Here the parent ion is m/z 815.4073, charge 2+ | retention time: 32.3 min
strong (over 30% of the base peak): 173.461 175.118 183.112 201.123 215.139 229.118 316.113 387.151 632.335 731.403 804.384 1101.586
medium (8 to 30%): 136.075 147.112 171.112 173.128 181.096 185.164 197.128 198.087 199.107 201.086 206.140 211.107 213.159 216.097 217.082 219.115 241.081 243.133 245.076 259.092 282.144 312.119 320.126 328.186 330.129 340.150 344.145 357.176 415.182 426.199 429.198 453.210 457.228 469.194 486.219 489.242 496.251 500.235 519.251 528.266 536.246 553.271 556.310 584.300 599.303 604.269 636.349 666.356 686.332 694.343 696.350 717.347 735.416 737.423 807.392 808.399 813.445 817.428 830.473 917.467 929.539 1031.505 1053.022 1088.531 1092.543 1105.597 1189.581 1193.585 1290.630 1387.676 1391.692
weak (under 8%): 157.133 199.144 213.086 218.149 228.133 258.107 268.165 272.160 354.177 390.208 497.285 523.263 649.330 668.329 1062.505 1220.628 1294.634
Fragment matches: 804.384: y7 | 215.139: a2 | 175.118: y1 | 694.343: y13^2 | 1088.531: y10 | 489.242: y4 | 1189.581: y11 | 1387.676: y13 | 243.133: b2 | 599.303: b6 | 917.467: y8 | 429.198: int EPTT | 1031.505: y9 | 604.269: y5 | 717.347: y6 | 584.300: int PTTGNI | 1290.630: y12 | 357.176: int PTTG
First choice: IEPTTGNISIDANER
Conf.: 0.99
Not ruled out: nothing close
Mods: none
Formula: C67H112N20O27
Mass error: -0.3 ppm
Cleavages seen: 11 of 14
Measured neutral mass: 1628.800 Da
Stretches of unproven order: I1-E2, A12-E14

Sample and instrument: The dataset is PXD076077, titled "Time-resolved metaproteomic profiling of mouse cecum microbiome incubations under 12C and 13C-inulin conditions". The digestion used trypsin. The spectra come from Orbitrap Fusion, and fragmentation was by HCD.